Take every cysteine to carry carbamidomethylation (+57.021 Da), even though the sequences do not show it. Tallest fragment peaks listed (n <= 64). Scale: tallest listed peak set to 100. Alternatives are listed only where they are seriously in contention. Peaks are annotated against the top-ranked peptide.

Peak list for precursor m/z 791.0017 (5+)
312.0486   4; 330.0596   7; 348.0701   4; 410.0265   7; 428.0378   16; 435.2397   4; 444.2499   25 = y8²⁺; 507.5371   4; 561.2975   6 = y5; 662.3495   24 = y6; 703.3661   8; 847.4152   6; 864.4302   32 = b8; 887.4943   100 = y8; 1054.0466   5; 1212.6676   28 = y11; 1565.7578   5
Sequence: HSKPTQANPQGGISNQEAPIHVSNVM(+15.99)PLDPKTGEVTR, probability 0.60
Measured neutral mass: 3949.972 Da

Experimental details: The sample: organism: Bacillus sp. The proteins were cleaved with trypsin.